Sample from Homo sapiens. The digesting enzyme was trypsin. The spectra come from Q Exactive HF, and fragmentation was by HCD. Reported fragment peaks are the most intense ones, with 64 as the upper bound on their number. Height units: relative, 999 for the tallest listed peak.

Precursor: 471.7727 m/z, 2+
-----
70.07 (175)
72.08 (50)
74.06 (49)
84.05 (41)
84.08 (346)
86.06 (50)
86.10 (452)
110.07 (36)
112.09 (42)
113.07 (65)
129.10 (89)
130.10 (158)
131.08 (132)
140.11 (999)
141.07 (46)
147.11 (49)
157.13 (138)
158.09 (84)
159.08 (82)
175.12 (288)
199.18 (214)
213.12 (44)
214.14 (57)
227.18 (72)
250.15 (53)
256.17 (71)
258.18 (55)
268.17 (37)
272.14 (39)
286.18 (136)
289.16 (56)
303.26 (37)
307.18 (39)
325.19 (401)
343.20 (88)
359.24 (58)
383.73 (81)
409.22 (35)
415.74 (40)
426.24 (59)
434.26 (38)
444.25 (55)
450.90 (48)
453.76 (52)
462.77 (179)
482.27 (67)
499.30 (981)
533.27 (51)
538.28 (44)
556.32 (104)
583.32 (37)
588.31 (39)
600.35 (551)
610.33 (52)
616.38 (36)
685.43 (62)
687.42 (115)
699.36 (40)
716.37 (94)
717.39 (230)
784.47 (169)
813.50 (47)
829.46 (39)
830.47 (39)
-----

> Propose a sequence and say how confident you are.
1) GTK(prop)TPINR (90%)

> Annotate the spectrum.
* 70.07 = imm P
* 74.06 = imm T
* 86.10 = imm L/I
* 112.09 = imm R-NH3
* 131.08 = a2
* 141.07 = b2-H2O
* 158.09 = y1-NH3
* 159.08 = b2
* 175.12 = y1
* 250.15 = y4++
* 258.18 = TK(prop)-CO internal
* 268.17 = TK(prop)-H2O internal
* 272.14 = y2-NH3
* 286.18 = TK(prop) internal
* 289.16 = y2
* 325.19 = b3-H2O
* 343.20 = b3
* 383.73 = y6-H2O++
* 426.24 = b4-H2O
* 434.26 = y7-H2O++
* 444.25 = b4
* 462.77 = precursor-H2O++
* 482.27 = y4-NH3
* 499.30 = y4
* 583.32 = y5-NH3
* 600.35 = y5
* 784.47 = y6

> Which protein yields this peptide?
Metastasis-associated protein MTA2 (MTA2, O94776), residues 537 to 544.

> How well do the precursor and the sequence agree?
With a calculated m/z of 471.7720, the error comes to +1.5 ppm.